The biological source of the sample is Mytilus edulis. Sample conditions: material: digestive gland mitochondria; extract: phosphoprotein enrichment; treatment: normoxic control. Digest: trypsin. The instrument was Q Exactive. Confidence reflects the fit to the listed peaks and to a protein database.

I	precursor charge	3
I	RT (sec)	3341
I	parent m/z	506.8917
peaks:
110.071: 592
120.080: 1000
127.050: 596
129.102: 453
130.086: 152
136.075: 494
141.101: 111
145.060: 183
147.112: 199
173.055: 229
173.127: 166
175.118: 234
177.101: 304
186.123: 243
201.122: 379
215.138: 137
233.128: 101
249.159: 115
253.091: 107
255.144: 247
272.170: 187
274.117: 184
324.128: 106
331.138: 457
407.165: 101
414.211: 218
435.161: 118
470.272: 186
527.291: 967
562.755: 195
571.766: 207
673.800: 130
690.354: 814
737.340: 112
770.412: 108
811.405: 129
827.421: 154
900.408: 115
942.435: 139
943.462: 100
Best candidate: GDGFEADHYGPTPR - 99%
Precursor mass error: -0.2 ppm; Matched intensity: 59%; Bonds covered: 9 of 13; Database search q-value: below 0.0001; Source protein: Aminopeptidase Ey,Puromycin-sensitive aminopeptidase-like protein,Aminopeptidase N (MEDL_624, A0A8S3PQB5); Protein positions: 266-279; Taxon: Mytilus edulis
Annotation:
mz,ion
175.118,y(1)
272.170,y(2)
470.272,y(4)
527.291,y(5)
690.354,y(6)
827.421,y(7)
414.211,y(7)(2+)
942.435,y(8)
571.766,y(10)(2+)
673.800,y(12)(2+)
173.055,b(2)
255.144,y(2)-17
562.755,y(10)-18(2+)
145.060,a(2)
253.091,int(DH)
324.128,int(ADH)
110.071,imm. H
120.080,imm. F
136.075,imm. Y